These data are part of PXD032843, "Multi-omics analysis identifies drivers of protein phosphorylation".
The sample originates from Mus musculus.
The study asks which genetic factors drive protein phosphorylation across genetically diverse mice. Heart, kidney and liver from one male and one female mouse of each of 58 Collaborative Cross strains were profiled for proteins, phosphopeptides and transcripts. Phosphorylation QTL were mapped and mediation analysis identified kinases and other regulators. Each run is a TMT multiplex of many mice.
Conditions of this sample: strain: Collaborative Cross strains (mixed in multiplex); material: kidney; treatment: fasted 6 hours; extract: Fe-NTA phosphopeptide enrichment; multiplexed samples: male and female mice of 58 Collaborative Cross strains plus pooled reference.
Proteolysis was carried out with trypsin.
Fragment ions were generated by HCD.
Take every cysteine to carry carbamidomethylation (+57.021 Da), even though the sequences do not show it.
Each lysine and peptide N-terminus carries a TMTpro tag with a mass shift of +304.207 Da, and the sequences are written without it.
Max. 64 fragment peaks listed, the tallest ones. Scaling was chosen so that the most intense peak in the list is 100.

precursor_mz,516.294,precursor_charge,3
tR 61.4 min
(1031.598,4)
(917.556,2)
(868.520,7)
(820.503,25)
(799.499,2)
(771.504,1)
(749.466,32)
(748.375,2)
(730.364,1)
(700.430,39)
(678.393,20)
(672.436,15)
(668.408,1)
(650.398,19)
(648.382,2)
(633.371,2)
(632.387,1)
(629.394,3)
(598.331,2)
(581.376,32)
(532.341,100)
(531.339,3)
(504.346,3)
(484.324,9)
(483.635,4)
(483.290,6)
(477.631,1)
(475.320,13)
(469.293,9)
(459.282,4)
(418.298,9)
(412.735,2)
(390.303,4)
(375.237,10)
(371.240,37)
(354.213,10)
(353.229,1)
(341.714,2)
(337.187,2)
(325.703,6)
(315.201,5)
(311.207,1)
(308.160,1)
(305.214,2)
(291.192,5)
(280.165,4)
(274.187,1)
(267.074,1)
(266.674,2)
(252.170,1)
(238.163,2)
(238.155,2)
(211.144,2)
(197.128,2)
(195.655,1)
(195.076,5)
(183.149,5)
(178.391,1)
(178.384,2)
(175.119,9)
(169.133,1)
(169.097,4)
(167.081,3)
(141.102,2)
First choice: LGGPAVS(+79.97)PLPVR
Chance of being right: 99%
Molecular formula: C61[13C]7H117N16[15N]2O20P
Intensity explained: 83%
Bond coverage: 11 of 11
Protein: Sodium-dependent phosphate transport protein 2A (Slc34a1, Q60825)
Position in protein: 8-19
Organism: Mus musculus
Precursor neutral mass: 1545.860 Da
Residues the ladder does not order: none
What each peak is: 141.102 internal PA-CO; 169.097 internal PA; 169.133 internal PV-CO; 175.119 y1; 183.149 internal PL-CO; 197.128 internal PV; 211.144 internal PL; 267.074 internal VS(+79.97); 274.187 y2; 291.192 y5++; 305.214 tag ion; 325.703 y6-H3PO4++; 353.229 y3-H2O; 354.213 y3-NH3; 371.240 y3; 375.237 y7-H3PO4++; 390.303 a1; 418.298 b1; 459.282 y9-H3PO4++; 475.320 b2; 483.635 prec-H3PO4+++; 484.324 y4; 504.346 a3; 532.341 b3; 581.376 y5; 629.394 b4; 650.398 y6-H3PO4; 672.436 a5; 700.430 b5; 730.364 y6-H2O; 748.375 y6; 749.466 y7-H3PO4; 771.504 a6; 799.499 b6; 820.503 y8-H3PO4; 868.520 b7-H3PO4; 917.556 y9-H3PO4; 1031.598 y11-H3PO4